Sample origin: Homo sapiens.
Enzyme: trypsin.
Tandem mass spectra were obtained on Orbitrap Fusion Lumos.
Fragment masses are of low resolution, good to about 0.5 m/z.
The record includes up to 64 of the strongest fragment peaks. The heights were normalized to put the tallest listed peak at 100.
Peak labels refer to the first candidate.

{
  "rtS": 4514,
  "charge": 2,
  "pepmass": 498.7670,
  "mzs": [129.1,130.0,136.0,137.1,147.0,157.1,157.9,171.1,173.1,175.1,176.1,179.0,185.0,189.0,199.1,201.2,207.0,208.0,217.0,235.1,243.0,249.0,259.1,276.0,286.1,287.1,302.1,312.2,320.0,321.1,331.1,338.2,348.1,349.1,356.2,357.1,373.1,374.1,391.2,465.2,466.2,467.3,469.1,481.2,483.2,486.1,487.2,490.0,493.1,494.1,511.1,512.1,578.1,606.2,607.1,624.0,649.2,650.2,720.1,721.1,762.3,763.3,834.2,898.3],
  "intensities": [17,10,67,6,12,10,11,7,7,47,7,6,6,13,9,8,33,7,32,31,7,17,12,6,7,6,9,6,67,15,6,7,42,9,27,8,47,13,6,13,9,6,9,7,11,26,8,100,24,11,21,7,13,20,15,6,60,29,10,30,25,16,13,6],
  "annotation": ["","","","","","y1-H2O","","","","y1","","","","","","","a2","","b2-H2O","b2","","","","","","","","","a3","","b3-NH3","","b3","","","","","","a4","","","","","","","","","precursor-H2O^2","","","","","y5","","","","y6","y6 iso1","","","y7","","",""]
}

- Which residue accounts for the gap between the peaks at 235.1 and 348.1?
  The separation is 113.0, consistent with leucine or isoleucine (L/I) at residue mass 113.1.

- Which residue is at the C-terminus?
  R, that is, arginine.

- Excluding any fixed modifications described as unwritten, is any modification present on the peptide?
  No reportable modification.

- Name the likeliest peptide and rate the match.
  YALAAGQFR
ID confidence: 99%

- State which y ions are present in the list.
  y1, y5, y6 and y7.